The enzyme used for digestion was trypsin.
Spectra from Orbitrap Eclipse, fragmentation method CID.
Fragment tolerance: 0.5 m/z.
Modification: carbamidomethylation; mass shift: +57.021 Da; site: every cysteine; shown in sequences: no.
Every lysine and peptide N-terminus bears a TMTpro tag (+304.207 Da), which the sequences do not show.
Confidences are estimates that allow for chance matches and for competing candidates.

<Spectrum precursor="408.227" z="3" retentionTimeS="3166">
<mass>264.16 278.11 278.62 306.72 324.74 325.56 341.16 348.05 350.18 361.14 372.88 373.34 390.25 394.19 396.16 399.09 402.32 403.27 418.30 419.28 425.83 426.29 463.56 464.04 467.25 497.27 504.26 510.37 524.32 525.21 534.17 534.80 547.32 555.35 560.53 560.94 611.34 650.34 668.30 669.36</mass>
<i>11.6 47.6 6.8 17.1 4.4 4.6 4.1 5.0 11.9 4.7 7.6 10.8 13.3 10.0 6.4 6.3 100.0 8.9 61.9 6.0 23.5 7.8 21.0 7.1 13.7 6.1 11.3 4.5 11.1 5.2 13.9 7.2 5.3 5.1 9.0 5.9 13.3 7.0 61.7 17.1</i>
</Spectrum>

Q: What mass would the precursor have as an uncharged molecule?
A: Computed: 1221.659 Da. Method: (m/z − 1.00728) × 3.

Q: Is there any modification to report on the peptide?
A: Modifications to report: none.

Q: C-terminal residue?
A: R, arginine.

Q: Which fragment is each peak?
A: b2^2+ at 278.11; b4^2+ at 350.18; y2 at 361.14; a1 at 390.25; prec-18^3+ at 402.32; b1 at 418.30; b1 isotope at 419.28; y3 at 524.32; y3 isotope at 525.21; b2 at 555.35; y4 at 611.34; y5 at 668.30; y5 isotope at 669.36

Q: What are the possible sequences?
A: {"IHGSYWR": "99%"}

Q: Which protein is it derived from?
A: Uncharacterized protein (KY5_6405c, A0A291QIZ3), residues 49 to 55.

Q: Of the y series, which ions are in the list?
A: y2, y3, y4 and y5.